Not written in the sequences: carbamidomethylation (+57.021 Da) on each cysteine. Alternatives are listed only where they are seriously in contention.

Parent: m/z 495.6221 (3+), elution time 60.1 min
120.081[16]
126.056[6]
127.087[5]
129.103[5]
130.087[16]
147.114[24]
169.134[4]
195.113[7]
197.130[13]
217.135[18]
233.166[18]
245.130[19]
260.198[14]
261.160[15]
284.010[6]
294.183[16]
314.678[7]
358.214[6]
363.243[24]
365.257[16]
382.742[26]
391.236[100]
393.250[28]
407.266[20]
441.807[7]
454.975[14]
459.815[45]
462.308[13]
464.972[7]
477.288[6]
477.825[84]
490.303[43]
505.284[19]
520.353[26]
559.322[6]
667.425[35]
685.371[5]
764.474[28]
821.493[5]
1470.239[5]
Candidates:
- PPPVVSSGPFLFIK (confident, 99%)
Mods: none | Monoisotopic mass: 1483.8439 Da | Precursor mass error: +0.4 ppm | Protein match: Neuropilin-1 (NRP1, O14786) | Location: 109-122 | Order not fixed by the main ion series: P3-V4
Interpreted peaks:
y1 147.11
y2 260.20
y3 407.27
y4 520.35
y5 667.43
y6 764.47
y6 2+ 382.74
y7 821.49
b2 195.11
b4 391.24
b5 490.30
y1-H2O 129.10
y1-NH3 130.09
b6-H2O 559.32
a4 363.24
a5 462.31
int(PV-CO) 169.13
int(PV) 197.13
int(PF-CO) 217.14
int(FL-CO) 233.17
int(PF) 245.13
int(FL) 261.16
int(PPV) 294.18
int(PFL) 358.21
int(PPVV) 393.25
int(PFLF) 505.28
imm F 120.08

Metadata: Species sampled: Homo sapiens. Fragmentation technique: HCD.